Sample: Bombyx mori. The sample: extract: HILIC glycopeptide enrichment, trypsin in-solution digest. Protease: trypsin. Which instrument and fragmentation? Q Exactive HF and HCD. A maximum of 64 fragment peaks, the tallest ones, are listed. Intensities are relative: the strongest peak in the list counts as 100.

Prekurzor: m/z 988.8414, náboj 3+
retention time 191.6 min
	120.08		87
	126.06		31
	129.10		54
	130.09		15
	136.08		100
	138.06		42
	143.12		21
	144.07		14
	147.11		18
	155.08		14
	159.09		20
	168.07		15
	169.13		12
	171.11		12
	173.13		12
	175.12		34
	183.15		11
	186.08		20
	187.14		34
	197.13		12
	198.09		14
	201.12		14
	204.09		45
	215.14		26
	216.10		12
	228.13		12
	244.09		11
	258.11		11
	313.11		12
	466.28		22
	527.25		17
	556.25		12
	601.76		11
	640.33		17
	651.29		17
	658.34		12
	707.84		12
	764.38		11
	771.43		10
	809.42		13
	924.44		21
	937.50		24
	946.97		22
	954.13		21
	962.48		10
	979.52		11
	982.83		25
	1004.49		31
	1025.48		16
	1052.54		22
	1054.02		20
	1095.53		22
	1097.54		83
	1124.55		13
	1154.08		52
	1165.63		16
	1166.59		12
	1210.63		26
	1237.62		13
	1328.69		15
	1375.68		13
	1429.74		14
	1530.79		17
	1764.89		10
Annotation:
y1 +R: 175.12
y3 +KY: 466.28
y6 +EVD: 809.42
y7 +D: 924.44
y8 +K: 1052.54
y9 +L: 1165.63
y10 +Y: 1328.69
y11 +T: 1429.74
y12 +T: 1530.79
y14 +SF: 1764.89
y16^2 +GA: 946.97
y17^2 +D: 1004.49
y18^2 +V: 1054.02
y19^2 +S: 1097.54
y20^2 +L: 1154.08
y21^2 +L: 1210.63
y25^2: 1375.68
b2 +LT: 215.14
b7: 658.34
b8 +L: 771.43
b2-H2O: 197.13
b6-H2O: 527.25
b7-H2O: 640.33
a2: 187.14
precursor-H2O^3: 982.83
LS-CO internal: 173.13
GGT-H2O internal: 198.09
LS internal: 201.12
GGT internal: 216.10
DGA internal: 244.09
immonium F: 120.08
immonium Y: 136.08
Rank 1: LTDGGTLLSVDGASFTTYLKDEVDKYR
Assignment confidence: 99%
Not ruled out: none close
Modified residues: none
Monoisotopic mass: 2963.4764 Da
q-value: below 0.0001
Precursor neutral mass: 2963.502 Da